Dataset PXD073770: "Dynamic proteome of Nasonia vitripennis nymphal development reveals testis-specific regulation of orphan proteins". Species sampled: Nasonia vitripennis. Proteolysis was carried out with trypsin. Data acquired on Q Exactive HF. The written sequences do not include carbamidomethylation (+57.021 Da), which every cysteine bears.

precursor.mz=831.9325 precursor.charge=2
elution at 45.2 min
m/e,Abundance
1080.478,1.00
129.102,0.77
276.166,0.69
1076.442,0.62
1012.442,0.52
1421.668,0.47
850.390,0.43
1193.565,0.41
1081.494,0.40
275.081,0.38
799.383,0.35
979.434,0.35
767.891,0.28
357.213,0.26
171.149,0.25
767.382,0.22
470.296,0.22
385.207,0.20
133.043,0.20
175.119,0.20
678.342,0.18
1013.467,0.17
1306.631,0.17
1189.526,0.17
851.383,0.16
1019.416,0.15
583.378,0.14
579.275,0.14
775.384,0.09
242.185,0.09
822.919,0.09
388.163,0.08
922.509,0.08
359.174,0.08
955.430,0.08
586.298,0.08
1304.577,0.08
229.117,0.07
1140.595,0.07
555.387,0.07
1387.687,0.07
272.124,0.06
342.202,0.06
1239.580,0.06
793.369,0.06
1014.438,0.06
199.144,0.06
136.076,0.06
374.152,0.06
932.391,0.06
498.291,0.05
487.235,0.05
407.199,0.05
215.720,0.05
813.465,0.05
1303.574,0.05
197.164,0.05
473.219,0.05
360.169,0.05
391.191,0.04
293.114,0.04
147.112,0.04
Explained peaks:
175.119: y1 +R
276.166: y2 +T
391.191: y3 +D
579.275: y5 +TS
678.342: y6 +V
793.369: y7 +D
850.390: y8 +G
979.434: y9 +E
1080.478: y10 +T
1193.565: y11 +L
1306.631: y12 +L
1421.668: y13 +D
775.384: y14²⁺ +K
242.185: b2 +IK
357.213: b3 +D
470.296: b4 +L
583.378: b5 +L
813.465: b7 +TE
1387.687: b13
555.387: a5
822.919: precursor-H2O²⁺
229.117: internal-DL
272.124: internal-GDV
342.202: internal-DLL
Best hit: IKDLLTEGDVTSDTR (0.99)
PTMs: none
Chemical formula: C69H119N19O28
Calculated monoisotopic mass: 1661.8472 Da
Intensity explained: 47%
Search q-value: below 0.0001
Order not shown by the fragments: T11-S12
Another precursor seems to contribute: VVCNIGSSM[+15.9949]SCYLR/2 at m/z 831.38, with b2 199.144, b3 359.174, b4 473.219, b5 586.298, y7 932.391, y9 1076.442, y10 1189.526, y11 1303.574